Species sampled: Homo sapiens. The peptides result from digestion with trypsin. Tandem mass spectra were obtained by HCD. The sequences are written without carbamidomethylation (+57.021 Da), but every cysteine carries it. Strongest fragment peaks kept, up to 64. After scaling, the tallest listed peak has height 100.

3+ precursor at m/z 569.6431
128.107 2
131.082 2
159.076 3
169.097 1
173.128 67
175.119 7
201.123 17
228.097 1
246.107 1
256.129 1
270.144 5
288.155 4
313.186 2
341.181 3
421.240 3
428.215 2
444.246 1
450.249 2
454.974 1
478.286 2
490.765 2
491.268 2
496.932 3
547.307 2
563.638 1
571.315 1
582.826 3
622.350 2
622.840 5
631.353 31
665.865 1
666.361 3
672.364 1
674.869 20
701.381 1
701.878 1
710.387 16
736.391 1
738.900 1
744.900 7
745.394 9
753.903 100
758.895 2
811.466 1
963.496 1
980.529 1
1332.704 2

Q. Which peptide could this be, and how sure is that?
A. SLSASPALGSTKEFRR
Conf.: secure

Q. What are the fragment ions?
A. 753.903 = y(14)^2+, 173.128 = a(2), 631.353 = y(11)^2+, 674.869 = y(12)^2+, 201.123 = b(2), 710.387 = y(13)^2+, 745.394 = y(14)-NH3^2+, 744.900 = y(14)-H2O^2+, 175.119 = y(1), 622.840 = y(11)-NH3^2+, 270.144 = b(3)-H2O, 288.155 = b(3), 666.361 = y(12)-NH3^2+, 582.826 = y(10)^2+, 159.076 = int(SA), 341.181 = b(4)-H2O, 547.307 = y(9)^2+, 491.268 = y(8)^2+ M+1, 131.082 = int(SA-CO), 490.765 = y(8)^2+, 622.350 = y(11)-H2O^2+, 478.286 = y(3), 428.215 = b(5)-H2O, 665.865 = y(12)-H2O^2+, 169.097 = int(PA), 246.107 = int(SAS), 963.496 = y(8)-NH3, 228.097 = int(SAS-H2O), 701.878 = y(13)-NH3^2+, 256.129 = int(ASP), 701.381 = y(13)-H2O^2+, 980.529 = y(8), 563.638 = precursor-H2O^3+

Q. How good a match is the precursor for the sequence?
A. Expected m/z 569.6443; deviation -2.1 ppm.

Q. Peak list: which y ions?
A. y1, y3, y8, y9, y10, y11, y12, y13 and y14.

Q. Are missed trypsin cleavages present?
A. n = 2; after K12 and R15.

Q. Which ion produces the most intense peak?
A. At m/z 753.903 the ion is y(14)^2+, which denotes the last 14 residues (SASPALGSTKEFRR), charge 2+.